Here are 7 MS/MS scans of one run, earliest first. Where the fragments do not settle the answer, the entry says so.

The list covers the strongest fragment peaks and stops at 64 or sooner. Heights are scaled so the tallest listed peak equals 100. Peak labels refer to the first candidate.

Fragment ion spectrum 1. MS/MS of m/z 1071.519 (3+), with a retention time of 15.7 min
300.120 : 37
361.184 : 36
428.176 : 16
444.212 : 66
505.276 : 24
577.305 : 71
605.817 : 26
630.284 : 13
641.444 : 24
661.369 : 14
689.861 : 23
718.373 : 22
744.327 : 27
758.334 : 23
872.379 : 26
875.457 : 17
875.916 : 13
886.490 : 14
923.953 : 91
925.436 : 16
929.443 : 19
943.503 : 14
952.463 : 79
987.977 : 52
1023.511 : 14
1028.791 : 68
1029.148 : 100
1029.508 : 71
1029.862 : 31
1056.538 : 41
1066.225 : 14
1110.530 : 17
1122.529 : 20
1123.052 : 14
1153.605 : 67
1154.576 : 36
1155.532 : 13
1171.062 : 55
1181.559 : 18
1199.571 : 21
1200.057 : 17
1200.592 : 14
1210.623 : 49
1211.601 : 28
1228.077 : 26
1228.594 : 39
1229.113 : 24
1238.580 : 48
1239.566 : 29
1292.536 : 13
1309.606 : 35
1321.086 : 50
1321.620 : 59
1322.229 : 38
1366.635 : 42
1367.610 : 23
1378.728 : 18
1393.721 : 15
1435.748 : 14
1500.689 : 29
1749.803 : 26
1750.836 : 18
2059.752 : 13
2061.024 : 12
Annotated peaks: no ion series assigned
Suggested sequence: unidentified

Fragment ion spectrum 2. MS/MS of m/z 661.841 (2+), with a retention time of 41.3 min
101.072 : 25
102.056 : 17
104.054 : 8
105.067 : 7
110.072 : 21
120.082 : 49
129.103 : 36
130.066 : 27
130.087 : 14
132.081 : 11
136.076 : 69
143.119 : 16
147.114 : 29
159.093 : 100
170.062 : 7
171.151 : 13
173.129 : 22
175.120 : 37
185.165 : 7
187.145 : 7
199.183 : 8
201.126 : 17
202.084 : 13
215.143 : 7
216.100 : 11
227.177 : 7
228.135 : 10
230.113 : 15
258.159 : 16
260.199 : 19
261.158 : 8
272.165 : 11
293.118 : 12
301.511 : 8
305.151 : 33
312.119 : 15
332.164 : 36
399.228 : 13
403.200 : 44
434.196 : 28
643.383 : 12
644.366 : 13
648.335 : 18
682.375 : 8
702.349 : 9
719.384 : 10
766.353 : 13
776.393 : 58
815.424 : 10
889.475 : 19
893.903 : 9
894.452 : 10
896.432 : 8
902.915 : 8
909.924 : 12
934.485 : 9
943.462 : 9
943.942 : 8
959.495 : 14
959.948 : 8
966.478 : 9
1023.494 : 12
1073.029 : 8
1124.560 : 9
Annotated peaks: y1 +R = 175.12, y6 = 648.34, y8 +GA = 776.39, y9 +I = 889.48, b2 +(fo)-LY = 305.15, b3 +E = 434.20, y7-NH3 = 702.35, internal-AGT = 230.11, imm(E) = 102.06, imm(Y) = 136.08
Suggested sequence: (fo)-LYEIGAGTSEVR (confidence 0.40); else something else (confidence 0.60)

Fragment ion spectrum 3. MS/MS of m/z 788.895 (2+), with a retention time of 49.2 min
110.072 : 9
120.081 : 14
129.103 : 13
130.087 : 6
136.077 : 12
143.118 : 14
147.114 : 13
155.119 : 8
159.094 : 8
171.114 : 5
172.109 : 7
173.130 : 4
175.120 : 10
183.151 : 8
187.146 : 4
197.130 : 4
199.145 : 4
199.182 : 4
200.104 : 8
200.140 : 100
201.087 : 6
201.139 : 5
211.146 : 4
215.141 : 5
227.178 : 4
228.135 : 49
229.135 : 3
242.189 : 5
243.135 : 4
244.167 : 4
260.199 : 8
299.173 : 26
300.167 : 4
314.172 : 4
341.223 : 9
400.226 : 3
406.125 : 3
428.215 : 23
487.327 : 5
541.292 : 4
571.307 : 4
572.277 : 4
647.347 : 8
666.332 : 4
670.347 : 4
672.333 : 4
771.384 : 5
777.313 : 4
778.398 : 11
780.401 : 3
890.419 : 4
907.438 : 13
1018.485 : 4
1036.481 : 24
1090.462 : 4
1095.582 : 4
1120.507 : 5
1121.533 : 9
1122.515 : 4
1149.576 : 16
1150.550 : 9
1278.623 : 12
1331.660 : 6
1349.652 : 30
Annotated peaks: y1 +K = 147.11, y2 +L = 260.20, y4 +NI = 487.33, y6 +MC(cam) = 778.40, y7 +E = 907.44, y8 +E = 1036.48, y9 +I = 1149.58, y10 +E = 1278.62, y11 +A = 1349.65, b2 +(cam)-AV = 228.14, b3 +A = 299.17, b4 +E = 428.22, b6 +IE = 670.35, b9 +EMC(cam) = 1090.46, y1-H2O = 129.10, y1-NH3 = 130.09, y2-H2O = 242.19, y7-NH3 = 890.42, y8-H2O = 1018.49, y11-H2O++ = 666.33, a2 = 200.14, internal-VA-CO = 143.12, internal-VA = 171.11, internal-IL-CO = 199.18, internal-AE = 201.09, internal-EI-CO = 215.14, internal-IL = 227.18, internal-EI = 243.14, internal-AEI = 314.17, internal-MC(cam)N = 406.13
Suggested sequence: (cam)-AVAEIEEMC(cam)NILK (confidence 0.70); else something else (confidence 0.30)

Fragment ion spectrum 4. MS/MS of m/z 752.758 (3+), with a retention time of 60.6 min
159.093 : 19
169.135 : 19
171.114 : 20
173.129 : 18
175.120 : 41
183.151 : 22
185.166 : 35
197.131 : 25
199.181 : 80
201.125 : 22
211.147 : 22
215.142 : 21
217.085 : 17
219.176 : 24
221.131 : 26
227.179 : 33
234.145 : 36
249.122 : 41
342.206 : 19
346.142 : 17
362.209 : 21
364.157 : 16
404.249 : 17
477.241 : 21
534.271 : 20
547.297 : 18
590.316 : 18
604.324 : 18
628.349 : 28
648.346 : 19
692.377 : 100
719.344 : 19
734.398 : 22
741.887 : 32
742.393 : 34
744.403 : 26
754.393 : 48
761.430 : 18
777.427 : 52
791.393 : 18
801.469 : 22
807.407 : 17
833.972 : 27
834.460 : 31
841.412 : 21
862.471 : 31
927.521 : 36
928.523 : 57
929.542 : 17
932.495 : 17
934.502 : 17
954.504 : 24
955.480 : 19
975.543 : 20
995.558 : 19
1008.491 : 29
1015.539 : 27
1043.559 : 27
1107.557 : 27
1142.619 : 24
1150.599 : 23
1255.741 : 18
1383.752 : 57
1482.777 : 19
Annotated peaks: y2 +SK = 234.15, y4 +AV = 404.25, y8 = 801.47, y9 +H(cam) = 995.56, y12 +PQY = 1383.75, y12++ = 692.38, y14++ +GL = 777.43, y15++ +L = 833.97, y18++ +DTF = 1015.54, b2 +IL = 227.18, b3 +D = 342.21, b5 +TF = 590.32, a2 = 199.18, internal-TFL = 362.21
Suggested sequence: ILDTFLGLPQYH(cam)GLQVAVSK (confidence 0.35); else something else (confidence 0.65)

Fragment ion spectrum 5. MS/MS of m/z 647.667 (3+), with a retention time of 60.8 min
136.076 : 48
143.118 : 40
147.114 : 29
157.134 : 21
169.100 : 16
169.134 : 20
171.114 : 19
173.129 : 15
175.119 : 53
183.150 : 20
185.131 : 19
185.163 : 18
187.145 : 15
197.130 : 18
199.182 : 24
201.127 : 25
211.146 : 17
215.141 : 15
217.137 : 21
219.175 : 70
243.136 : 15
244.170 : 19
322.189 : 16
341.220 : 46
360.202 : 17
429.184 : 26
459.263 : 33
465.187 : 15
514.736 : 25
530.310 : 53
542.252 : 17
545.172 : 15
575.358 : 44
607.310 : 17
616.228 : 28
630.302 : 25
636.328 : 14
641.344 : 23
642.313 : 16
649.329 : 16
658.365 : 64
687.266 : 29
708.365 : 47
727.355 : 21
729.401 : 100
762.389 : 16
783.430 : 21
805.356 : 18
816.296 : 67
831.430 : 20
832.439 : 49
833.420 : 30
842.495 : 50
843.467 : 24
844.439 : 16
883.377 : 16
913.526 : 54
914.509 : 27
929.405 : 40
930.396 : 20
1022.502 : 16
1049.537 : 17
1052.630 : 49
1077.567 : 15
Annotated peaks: y1 +R = 175.12, y3 +NA = 360.20, y4 +V = 459.26, y5 +A = 530.31, y6 +Q = 658.37, y7 +A = 729.40, y8 +L = 842.50, y9 +A = 913.53, b5 = 616.23, b6 +A = 687.27, b7 +E = 816.30, y6-NH3 = 641.34
Suggested sequence: (cam)-NEEDAAELVALAQAVNAR (confidence 0.30); else NE(cam)EDAAELVALAQAVNAR (confidence 0.15); else NEE(cam)DAAELVALAQAVNAR (confidence 0.10); else NEED(cam)AAELVALAQAVNAR (confidence 0.10); else something else (confidence 0.35)
These differ only in where the modification sits.

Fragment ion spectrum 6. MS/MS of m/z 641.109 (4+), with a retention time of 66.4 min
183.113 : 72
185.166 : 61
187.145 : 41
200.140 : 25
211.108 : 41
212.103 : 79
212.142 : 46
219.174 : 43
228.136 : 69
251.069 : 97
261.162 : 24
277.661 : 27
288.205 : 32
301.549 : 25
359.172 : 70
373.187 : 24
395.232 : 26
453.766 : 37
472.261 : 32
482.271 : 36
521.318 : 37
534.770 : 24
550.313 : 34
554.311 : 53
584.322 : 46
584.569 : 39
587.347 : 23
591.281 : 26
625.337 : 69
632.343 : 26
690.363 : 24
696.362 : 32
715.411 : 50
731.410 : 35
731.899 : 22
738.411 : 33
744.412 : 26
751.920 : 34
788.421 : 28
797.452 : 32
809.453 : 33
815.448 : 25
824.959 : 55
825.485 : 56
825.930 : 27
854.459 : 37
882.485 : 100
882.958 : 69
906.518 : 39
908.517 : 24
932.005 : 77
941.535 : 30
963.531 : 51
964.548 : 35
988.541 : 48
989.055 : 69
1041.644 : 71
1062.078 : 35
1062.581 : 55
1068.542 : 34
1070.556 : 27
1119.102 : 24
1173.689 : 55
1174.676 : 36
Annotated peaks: y2 +LR = 288.21, y4 +HE = 554.31, y4++ = 277.66, y5 +A = 625.34, y7 +AL = 809.45, y8 +P = 906.52, y8++ = 453.77, y9 +G = 963.53, y9++ = 482.27, y11 +PL = 1173.69, y11++ = 587.35, y15++ = 824.96, y15+++ = 550.31, y16++ +D = 882.49, y17++ +V = 932.01, y18++ +L = 988.54, y19++ +F = 1062.08, y20++ +N = 1119.10, y21++++ +P = 584.32, b2 +LN = 228.14, b2-NH3 = 211.11, a2 = 200.14, internal-PNF = 359.17, y21++++ 13C = 584.57, y19++ 13C = 1062.58
Suggested sequence: LNPNFLVDFGK(me)EPLGPALAHELR (confidence 0.55); else LNPNFLVDFGKE(me)PLGPALAHELR (confidence 0.20); else LNPNFLVD(me)FGKEPLGPALAHELR (confidence 0.05); else something else (confidence 0.20)
These differ only in where the modification sits.

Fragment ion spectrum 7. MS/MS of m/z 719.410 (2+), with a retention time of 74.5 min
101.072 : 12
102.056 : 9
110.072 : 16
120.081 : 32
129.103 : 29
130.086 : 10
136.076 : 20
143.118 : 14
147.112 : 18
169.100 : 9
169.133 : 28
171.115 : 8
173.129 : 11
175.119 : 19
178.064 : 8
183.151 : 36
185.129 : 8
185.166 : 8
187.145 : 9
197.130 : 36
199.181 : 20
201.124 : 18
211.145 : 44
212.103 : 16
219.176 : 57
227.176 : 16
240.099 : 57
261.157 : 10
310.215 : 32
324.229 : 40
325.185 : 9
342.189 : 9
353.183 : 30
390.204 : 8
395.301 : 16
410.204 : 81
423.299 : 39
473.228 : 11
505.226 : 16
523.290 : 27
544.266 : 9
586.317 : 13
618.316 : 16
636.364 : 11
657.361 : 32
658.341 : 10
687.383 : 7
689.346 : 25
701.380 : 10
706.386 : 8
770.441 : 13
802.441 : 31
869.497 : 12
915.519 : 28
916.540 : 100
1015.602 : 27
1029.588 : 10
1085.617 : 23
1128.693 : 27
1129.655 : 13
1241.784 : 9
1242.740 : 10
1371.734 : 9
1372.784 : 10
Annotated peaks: y1 +K = 147.11, y2 +N = 261.16, y3 +E = 390.20, y4 +D = 505.23, y5 +L = 618.32, y6 +A = 689.35, y7 +I = 802.44, y8 +I = 915.52, y10 +GL = 1085.62, b2 +(fo)-NP = 240.10, b3 +L = 353.18, b4 +G = 410.20, b5 +L = 523.29, b6 +I = 636.36, y1-H2O = 129.10, y1-NH3 = 130.09, b9-NH3 = 916.54, a2 = 212.10, a3 = 325.19, imm(E) = 102.06
Suggested sequence: (fo)-NPLGLIIALDENK (confidence 0.90)

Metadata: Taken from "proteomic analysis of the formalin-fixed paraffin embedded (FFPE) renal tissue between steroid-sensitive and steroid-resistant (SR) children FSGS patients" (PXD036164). Sample origin: Homo sapiens. FFPE sections deparaffinized (xylene, ethanol series), lysed/reduced/alkylated at 99°C, trypsin digested, C18 desalted; EASY-nLC 1200 C18 75 min gradient on Q Exactive HF-X, DDA, HCD. Protease used: trypsin. Fragmentation | HCD.